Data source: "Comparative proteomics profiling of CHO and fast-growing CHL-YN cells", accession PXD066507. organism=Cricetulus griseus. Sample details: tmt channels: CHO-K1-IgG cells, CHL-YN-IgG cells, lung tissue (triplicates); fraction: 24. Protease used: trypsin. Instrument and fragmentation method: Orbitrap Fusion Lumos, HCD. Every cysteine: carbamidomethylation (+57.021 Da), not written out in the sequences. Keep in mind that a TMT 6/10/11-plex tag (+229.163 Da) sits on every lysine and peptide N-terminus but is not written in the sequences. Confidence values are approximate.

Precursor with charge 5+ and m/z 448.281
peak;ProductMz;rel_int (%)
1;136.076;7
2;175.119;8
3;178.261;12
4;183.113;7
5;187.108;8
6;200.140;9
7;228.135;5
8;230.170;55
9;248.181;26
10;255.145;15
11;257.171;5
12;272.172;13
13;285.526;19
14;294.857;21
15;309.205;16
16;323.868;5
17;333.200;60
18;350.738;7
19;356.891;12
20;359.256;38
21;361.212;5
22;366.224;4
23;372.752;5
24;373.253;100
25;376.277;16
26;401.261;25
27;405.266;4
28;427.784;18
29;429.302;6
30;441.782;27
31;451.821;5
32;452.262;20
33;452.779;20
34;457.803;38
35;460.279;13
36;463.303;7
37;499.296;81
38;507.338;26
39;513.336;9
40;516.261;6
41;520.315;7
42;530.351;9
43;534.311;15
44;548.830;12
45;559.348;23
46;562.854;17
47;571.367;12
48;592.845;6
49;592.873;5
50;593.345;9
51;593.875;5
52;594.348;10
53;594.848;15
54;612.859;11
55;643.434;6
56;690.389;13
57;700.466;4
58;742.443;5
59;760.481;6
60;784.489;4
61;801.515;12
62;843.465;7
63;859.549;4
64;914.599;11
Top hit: TGKHDVQVLTAKPR - 0.99
Chemical formula: C91[13C]12H176N25[15N]3O26 | Calculated monoisotopic mass: 2236.3624 Da | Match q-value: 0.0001 | Observed mass: 2236.369 Da | Residues whose order the peaks leave open: T1-K3, A11-K12
Matched peaks: {"373.253": "b3^2", "499.296": "b5^2", "333.200": "b5^3", "230.170": "tag ion", "457.803": "y6^2", "441.782": "b4^2", "507.338": "y7^2", "401.261": "y5^2", "294.857": "b4^3", "562.854": "y8-NH3^2", "255.145": "y2-NH3", "272.172": "y2", "571.367": "y8^2", "548.830": "b6^2", "801.515": "y5", "914.599": "y6", "612.859": "b7^2", "530.351": "int TAK", "200.140": "int VQ-CO", "175.119": "y1", "350.738": "y4^2", "643.434": "int LTAK", "429.302": "int AK", "228.135": "int VQ", "700.466": "y4", "784.489": "y5-NH3", "366.224": "b6^3"}